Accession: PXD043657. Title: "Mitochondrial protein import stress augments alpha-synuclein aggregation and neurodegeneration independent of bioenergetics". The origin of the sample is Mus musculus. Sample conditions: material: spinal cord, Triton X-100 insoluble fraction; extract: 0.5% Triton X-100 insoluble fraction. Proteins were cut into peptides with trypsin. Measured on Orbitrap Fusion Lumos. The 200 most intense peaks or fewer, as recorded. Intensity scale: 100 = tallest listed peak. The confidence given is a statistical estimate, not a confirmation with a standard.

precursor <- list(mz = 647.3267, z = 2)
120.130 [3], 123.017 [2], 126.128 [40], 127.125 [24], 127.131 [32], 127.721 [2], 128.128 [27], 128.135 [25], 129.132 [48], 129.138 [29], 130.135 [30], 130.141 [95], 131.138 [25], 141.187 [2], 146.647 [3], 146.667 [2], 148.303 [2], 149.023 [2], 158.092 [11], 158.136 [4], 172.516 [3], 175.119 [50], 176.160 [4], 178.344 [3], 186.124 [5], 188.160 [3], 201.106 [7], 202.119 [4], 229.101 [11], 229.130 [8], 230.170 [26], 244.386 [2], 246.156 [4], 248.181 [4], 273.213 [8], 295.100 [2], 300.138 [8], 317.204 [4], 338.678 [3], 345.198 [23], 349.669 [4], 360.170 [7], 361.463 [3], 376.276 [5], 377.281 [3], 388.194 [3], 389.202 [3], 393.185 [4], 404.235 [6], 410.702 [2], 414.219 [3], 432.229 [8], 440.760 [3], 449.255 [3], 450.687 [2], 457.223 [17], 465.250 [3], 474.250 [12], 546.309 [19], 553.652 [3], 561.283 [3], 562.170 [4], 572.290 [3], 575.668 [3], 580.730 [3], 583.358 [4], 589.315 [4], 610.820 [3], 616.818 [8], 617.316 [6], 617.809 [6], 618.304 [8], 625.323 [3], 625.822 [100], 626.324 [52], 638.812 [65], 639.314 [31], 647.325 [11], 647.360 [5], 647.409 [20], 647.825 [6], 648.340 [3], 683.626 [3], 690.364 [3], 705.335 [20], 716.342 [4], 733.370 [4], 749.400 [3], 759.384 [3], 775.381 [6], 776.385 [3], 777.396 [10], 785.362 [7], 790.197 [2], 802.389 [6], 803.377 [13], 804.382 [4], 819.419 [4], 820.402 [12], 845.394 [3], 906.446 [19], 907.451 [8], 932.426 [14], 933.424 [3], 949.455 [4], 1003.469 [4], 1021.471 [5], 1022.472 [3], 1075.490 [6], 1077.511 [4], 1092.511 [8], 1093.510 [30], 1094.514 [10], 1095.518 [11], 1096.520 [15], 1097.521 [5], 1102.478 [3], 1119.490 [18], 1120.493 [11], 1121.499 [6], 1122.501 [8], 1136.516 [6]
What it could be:
#1 [TMT6plex]-DSR[Deamidated]SGSPMAR (prob. 0.90)
PTMs: a TMT 6/10/11-plex tag on the N-terminus and citrullination on R3; Molecular formula: C48[13C]4H89N16[15N]O19S; Theoretical neutral mass: 1292.6346 Da; Backbone bonds with an ion: 8 of 9; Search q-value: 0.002; Protein: Myelin basic protein (Mbp, P04370); Protein positions: 240-249; Species: Mus musculus; Measured neutral mass: 1292.639 Da; Residues the ladder does not order: P7-M8
Peak identities:
- y1, 175.119
- y2, 246.156
- y4, 474.250
- y5, 561.283
- y6, 618.304
- y7, 705.335
- y9, 949.455
- b1, 345.198
- b2, 432.229
- b3, 589.315
- b5, 733.370
- b6, 820.402
- b6²⁺, 410.702
- y1-NH3, 158.092
- y2-NH3, 229.130
- y3-NH3, 360.170
- y4-NH3, 457.223
- y8-NH3, 845.394
- y9-NH3, 932.426
- b2-H2O, 414.219
- b3-NH3, 572.290
- b5-NH3, 716.342
- b6-H2O, 802.389
- b6-NH3, 803.377
- a1, 317.204
- a2, 404.235
- parent-NH3²⁺, 638.812
- parent²⁺, 647.325
- int(PM-CO), 201.106
- int(PM), 229.101
- int(PMA), 300.138
- intact tag, 230.170
- reporter, 126.128
- reporter, 127.125
- reporter, 127.131
- reporter, 128.128
- reporter, 128.135
- reporter, 129.132
- reporter, 129.138
- reporter, 130.135
- reporter, 130.141
- reporter, 131.138
- parent-NH3²⁺ iso1, 639.314
- parent²⁺ iso1, 647.825
- b6-NH3 iso1, 804.382
- y9-NH3 iso1, 933.424